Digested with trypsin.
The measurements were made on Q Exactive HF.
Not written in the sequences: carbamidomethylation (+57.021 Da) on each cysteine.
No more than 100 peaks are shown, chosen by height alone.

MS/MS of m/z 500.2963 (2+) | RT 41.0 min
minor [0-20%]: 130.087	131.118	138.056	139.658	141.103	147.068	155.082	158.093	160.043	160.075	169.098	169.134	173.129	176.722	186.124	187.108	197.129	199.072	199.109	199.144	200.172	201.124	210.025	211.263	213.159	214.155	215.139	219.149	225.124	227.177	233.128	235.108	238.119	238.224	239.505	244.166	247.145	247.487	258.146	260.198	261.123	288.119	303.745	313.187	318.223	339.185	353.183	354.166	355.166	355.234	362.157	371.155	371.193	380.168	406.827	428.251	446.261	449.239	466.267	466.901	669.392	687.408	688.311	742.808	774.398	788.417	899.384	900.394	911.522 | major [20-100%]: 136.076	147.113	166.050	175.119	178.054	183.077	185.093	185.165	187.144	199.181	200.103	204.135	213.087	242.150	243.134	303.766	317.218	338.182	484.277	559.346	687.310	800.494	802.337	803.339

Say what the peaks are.
147.113: y1+ +K
204.135: y2+ +G
317.218: y3+ +I
446.261: y4+ +E
559.346: y5+ +I
687.408: y6+ +Q
800.494: y7+ +L
200.103: b2+ +AQ
313.187: b3+ +L
130.087: y1-NH3+
186.124: y2-H2O+
187.108: y2-NH3+
428.251: y4-H2O+
669.392: y6-H2O+
911.522: y8-NH3+
183.077: b2-NH3+
353.183: int(QIE-H2O)
355.234: int(LQI)
371.193: int(QIE)
484.277: int(LQIE)
318.223: y3+ isotope

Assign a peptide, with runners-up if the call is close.
AQLQIEIGK
Chance of being right: 99%
Also possible: none

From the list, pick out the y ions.
y1, y2, y3, y4, y5, y6 and y7.

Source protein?
Lamin-B2 (LMNB2, A0A3Q2HU54), residues 114 to 122.

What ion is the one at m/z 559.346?
For m/z 559.346, the assignment is y5+: the last 5 residues (IEIGK), charge 1+.